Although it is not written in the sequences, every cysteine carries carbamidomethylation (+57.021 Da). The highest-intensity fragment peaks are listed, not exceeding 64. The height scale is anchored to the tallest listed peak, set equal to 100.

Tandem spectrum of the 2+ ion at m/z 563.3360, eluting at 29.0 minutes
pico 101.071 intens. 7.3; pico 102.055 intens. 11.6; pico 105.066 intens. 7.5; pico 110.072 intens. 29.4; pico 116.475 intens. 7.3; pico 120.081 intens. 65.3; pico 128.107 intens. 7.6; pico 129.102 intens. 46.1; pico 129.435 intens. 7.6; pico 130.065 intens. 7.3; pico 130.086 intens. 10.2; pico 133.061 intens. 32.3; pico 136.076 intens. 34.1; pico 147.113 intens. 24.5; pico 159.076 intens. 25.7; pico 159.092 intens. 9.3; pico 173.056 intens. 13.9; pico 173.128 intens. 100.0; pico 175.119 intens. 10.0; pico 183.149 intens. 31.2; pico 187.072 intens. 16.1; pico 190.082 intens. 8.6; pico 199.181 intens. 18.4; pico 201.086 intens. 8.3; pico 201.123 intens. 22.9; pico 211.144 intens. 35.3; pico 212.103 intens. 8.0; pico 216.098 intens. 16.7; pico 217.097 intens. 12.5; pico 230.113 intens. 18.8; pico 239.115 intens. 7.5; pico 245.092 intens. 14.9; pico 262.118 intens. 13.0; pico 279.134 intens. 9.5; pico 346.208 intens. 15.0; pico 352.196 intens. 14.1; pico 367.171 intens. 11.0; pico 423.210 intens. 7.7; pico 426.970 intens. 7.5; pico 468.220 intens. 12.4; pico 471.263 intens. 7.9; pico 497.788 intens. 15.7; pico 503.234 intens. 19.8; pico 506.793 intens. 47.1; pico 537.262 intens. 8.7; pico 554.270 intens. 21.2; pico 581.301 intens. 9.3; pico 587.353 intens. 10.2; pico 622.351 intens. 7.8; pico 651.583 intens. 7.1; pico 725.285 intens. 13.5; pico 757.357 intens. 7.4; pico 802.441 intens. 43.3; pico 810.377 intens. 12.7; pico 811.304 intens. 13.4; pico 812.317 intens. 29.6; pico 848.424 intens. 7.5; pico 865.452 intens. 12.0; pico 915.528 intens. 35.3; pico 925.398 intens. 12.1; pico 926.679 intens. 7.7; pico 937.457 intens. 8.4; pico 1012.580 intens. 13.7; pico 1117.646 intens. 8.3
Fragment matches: 147.113 y1+ +K, 346.208 y3+ +AQ, 587.353 y5+ +LQ, 802.441 y7+ +SQ, 915.528 y8+ +L, 1012.580 y9+ +P, 506.793 y9++, 211.144 b2+ +IP, 129.102 y1-H2O+, 130.086 y1-NH3+, 497.788 y9-H2O++, 183.149 a2+, 101.071 imm. Q
Top hit: IPLSQLQAQK, probability 75%; or IPITGSNPKAK, probability 25%
Different peptides fit this precursor.

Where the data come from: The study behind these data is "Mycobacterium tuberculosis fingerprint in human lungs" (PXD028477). Species in the dataset: Homo sapiens and Mycobacterium tuberculosis H37Rv. EBC lyophilised; 35 µg protein in 5% SDS, TCEP/chloroacetamide, S-Trap trypsin digestion; nanoLC C18 50 cm, 60 min gradient, Q Exactive HF-X DDA top12 HCD; Mascot search against human and M. tuberculosis H37Rv. The sample: material: exhaled breath condensate; extract: total protein, trypsin digest. Digest: trypsin. Instrument = Q Exactive HF-X.